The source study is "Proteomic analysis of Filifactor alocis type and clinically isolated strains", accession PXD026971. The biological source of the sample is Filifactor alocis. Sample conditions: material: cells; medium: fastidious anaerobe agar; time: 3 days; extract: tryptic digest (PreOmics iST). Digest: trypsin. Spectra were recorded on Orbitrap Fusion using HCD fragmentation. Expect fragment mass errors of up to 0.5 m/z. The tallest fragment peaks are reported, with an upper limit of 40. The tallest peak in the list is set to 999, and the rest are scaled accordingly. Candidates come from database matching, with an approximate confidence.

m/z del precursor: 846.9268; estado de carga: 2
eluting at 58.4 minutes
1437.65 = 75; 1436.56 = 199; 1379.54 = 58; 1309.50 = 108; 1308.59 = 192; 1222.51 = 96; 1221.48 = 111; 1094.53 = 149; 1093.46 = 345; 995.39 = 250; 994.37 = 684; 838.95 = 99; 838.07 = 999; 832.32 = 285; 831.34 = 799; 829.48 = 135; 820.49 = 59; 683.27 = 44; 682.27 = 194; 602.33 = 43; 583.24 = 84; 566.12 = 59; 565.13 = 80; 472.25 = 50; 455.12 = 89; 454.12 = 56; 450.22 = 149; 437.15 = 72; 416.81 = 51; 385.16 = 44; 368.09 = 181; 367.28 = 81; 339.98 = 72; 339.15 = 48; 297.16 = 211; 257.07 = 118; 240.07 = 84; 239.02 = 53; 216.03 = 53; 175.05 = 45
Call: QQGASQVYPNAVFQR
Estimated probability: 99%
PTMs: none
Elemental formula: C74H113N23O23
Protein: Chaperone protein ClpB (clpB, D6GPV1)
Order not shown by the fragments: P9-V12, F13-Q14
Identified fragments:
1437.65 = 75 = y13 isotope; 1436.56 = 199 = y13; 1379.54 = 58 = y12; 1309.50 = 108 = y11 isotope; 1308.59 = 192 = y11; 1222.51 = 96 = y10 isotope; 1221.48 = 111 = y10; 1094.53 = 149 = y9 isotope; 1093.46 = 345 = y9; 995.39 = 250 = y8 isotope; 994.37 = 684 = y8; 838.95 = 99 = none; 838.07 = 999 = parent-18^2; 832.32 = 285 = y7 isotope; 831.34 = 799 = y7; 829.48 = 135 = none; 820.49 = 59 = none; 683.27 = 44 = b7-17 isotope; 682.27 = 194 = b7-17; 602.33 = 43 = y5-18; 583.24 = 84 = b6-17; 566.12 = 59 = none; 565.13 = 80 = none; 472.25 = 50 = b5; 455.12 = 89 = b5-17; 454.12 = 56 = b5-18; 450.22 = 149 = y3; 437.15 = 72 = none; 416.81 = 51 = none; 385.16 = 44 = b4; 368.09 = 181 = b4-17; 367.28 = 81 = none; 339.98 = 72 = none; 339.15 = 48 = none; 297.16 = 211 = b3-17; 257.07 = 118 = b2; 240.07 = 84 = b2-17; 239.02 = 53 = b2-18; 216.03 = 53 = none; 175.05 = 45 = y1